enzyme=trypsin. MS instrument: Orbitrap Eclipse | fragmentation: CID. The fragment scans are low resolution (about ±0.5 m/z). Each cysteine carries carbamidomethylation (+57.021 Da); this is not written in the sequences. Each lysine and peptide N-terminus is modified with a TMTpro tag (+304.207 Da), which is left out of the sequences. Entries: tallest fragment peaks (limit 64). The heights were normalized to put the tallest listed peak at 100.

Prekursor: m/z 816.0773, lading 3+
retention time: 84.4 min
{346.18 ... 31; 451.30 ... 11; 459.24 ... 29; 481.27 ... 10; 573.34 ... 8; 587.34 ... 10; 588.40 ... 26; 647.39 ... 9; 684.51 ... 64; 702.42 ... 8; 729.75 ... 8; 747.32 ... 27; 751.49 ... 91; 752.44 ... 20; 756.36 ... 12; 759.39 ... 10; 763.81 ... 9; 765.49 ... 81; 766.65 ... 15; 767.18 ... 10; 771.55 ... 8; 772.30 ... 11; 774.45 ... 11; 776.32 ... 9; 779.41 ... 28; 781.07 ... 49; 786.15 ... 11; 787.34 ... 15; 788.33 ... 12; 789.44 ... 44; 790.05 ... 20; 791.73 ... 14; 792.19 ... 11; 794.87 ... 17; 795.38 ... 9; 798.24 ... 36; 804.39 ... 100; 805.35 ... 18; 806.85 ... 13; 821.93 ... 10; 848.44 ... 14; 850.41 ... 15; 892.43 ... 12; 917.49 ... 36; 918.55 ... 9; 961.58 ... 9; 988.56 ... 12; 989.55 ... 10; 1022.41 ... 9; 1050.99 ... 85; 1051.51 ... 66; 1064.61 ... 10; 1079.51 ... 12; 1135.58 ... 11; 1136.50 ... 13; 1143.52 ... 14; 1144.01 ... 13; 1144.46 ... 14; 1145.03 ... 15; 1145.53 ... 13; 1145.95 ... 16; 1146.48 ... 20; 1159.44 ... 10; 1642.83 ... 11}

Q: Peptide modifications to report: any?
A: No modifications to list.

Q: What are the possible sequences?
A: LVAYPTDSCFALGCQLGNR
Posterior probability: 99%

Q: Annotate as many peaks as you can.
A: y3 = 346.18; y4 = 459.24; y5 = 587.34; y6 = 747.32; y7 = 804.39; y8 = 917.49; y9 = 988.56; y10 = 1135.58; b3 = 588.40; b4 = 751.49; b7 = 1064.61; b10²⁺ = 729.75; b11²⁺ = 765.49; b12 = 1642.83; b12²⁺ = 821.93; b13²⁺ = 850.41; b16²⁺ = 1050.99; b17²⁺ = 1079.51; b18²⁺ = 1136.50; y7-NH3 = 787.34; b9-H2O²⁺ = 647.39; b11-H2O²⁺ = 756.36; b5 or y15²⁺ = 848.44; b4 M+1 = 752.44; y7 M+1 = 805.35; y8 M+1 = 918.55

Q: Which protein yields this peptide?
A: Putative YciO protein, TsaC/YrdC-like protein (KY5_0474, A0A291Q1M2), residues 29 to 47.

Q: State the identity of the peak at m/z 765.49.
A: The signal at m/z 765.49 corresponds to b11²⁺, namely the first 11 residues (LVAYPTDSCFA), charge 2+.

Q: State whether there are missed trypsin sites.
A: Zero missed sites.

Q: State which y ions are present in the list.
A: y3, y4, y5, y6, y7, y8, y9 and y10.